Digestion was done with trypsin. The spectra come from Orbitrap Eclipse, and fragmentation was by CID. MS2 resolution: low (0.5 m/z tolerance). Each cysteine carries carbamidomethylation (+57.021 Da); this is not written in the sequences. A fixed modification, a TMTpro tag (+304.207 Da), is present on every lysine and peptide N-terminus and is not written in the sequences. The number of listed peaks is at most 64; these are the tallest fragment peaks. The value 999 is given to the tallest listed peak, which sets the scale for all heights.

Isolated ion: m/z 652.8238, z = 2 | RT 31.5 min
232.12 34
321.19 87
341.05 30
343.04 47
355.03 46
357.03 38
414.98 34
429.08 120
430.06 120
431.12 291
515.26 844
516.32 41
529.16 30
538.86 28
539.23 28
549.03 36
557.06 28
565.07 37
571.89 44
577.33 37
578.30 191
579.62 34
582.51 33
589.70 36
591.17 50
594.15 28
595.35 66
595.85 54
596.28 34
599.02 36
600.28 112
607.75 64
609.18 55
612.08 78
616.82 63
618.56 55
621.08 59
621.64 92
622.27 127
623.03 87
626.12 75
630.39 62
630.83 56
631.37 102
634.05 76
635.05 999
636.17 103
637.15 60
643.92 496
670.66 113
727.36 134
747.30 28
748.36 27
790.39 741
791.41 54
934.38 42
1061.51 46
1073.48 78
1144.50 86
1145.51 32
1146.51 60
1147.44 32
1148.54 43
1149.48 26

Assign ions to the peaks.
515.26 y_5, 790.39 b_5, 643.92 parent-18^2, 431.12 b_2-18, 578.30 b_3, 727.36 y_7, 429.08 y_8^2, 1073.48 b_8, 630.39 y_6, 791.41 b_5 M+1, 516.32 y_5 M+1, 232.12 y_2

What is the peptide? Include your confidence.
SGEPDGPEGR
Probability: 0.99

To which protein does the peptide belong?
Sensory box/GGDEF family protein (KY5_7426, A0A291QLT7), residues 2 to 11.

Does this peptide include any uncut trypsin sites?
No missed cleavages.